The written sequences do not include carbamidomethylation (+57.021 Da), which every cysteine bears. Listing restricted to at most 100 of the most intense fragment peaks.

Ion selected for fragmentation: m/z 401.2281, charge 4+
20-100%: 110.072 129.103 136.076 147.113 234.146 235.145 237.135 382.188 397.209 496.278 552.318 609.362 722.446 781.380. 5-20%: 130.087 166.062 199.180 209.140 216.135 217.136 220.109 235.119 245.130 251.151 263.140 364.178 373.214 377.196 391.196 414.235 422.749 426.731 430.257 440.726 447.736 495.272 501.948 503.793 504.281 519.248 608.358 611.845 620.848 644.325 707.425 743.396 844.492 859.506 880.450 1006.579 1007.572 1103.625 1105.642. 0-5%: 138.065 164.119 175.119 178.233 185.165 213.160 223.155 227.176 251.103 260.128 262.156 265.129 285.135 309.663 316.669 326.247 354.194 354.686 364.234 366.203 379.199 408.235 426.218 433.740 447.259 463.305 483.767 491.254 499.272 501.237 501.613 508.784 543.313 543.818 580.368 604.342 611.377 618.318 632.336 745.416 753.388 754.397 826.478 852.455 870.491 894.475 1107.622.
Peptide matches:
  VYVHPFHLLVYSK: confident, 99%
Modifications: none | Precursor error: +4.2 ppm | Share of listed intensity explained: 75% | Cleavages seen: 12 of 12 | Order taken from the database: none
Annotated peaks:
  110.07 Imm-H
  129.10 y1-H2O
  130.09 y1-NH3
  136.08 Imm-Y
  147.11 y1
  185.17 LV-CO internal
  199.18 LL-CO internal
  209.14 VH-CO internal
  213.16 LV internal
  216.14 y2-H2O
  223.16 HL-CO internal
  227.18 LL internal
  234.15 y2
  235.12 HP internal
  235.15 a2
  237.14 VH internal
  245.13 b2-H2O
  251.10 YS internal
  251.15 HL internal
  263.14 b2
  285.14 FH internal
  326.25 LLV internal
  364.23 HLL internal
  379.20 y3-H2O
  382.19 HPF internal
  397.21 y3
  414.24 y10+++
  430.26 y7++
  440.73 b7++
  447.26 y11+++
  463.31 HLLV internal
  495.27 y8-NH3++
  496.28 y4
  499.27 b4
  501.61 y12+++
  501.95 y12+++ iso1
  503.79 y8++
  519.25 HPFH internal
  543.31 y9-H2O++
  543.82 y9-H2O++ iso1
  552.32 y9++
  608.36 PFHLL internal
  609.36 y5
  611.85 y10-H2O++
  620.85 y10++
  707.43 PFHLLV internal
  722.45 y6
  743.40 b6
  852.46 a7
  859.51 y7
  880.45 b7
  1006.58 y8
  1103.63 y9

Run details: The peptides come from proteins digested with trypsin. Setup: Orbitrap Fusion Lumos, HCD.